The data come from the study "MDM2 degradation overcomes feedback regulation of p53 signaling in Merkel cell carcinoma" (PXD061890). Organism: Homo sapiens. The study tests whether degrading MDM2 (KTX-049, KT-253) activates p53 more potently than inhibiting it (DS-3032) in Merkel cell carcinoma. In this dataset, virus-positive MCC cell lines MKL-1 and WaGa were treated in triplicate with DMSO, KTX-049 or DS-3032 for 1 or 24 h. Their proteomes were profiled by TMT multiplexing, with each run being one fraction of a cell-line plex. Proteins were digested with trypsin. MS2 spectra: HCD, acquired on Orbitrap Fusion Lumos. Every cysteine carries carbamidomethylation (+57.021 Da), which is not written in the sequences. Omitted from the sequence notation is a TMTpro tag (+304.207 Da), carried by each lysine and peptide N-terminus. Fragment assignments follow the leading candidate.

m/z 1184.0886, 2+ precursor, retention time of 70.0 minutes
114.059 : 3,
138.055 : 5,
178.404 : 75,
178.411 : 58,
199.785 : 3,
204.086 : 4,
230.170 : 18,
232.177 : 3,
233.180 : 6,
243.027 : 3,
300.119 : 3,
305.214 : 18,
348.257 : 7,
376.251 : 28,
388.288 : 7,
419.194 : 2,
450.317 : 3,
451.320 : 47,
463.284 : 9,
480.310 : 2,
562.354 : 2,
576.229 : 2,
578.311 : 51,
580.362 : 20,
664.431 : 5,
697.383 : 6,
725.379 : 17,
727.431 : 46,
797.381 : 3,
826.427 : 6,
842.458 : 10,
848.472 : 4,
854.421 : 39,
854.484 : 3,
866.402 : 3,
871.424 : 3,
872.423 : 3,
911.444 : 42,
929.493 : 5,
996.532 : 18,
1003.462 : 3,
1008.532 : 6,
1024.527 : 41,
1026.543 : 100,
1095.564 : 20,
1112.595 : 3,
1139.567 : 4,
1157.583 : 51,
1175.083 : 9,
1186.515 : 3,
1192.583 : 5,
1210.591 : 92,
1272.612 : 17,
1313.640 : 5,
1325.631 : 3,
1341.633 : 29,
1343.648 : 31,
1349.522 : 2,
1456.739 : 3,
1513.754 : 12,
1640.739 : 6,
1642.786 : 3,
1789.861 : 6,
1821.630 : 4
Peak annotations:
451.320	y(1)
580.362	y(2)
727.431	y(3)
842.458	y(4)
929.493	y(5)
1026.543	y(6)
1157.583	y(7)
1272.612	y(8)
1343.648	y(9)
1456.739	y(10)
1513.754	y(11)
1642.786	y(12)
1789.861	y(13)
376.251	b(1)
463.284	b(2)
578.311	b(3)
725.379	b(4)
854.421	b(5)
911.444	b(6)
1024.527	b(7)
1095.564	b(8)
1210.591	b(9)
1341.633	b(10)
1640.739	b(13)
562.354	y(2)-H2O
1008.532	y(6)-H2O
1139.567	y(7)-H2O
1325.631	y(9)-H2O
1192.583	b(9)-H2O
348.257	a(1)
697.383	a(4)
826.427	a(5)
996.532	a(7)
1313.640	a(10)
1175.083	p-H2O(2+)
300.119	internal PSD
576.229	internal PSDFE
305.214	intact tag
Best candidate: ASDFEGIADMPSDFEK (confident, 99%)
Mods: only the fixed ones
Monoisotopic mass: 2366.1597 Da
Intensity explained: 78%
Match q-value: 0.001
Observed mass: 2366.163 Da
Cleavage: one end was not made by the enzyme
Stretches of unproven order: none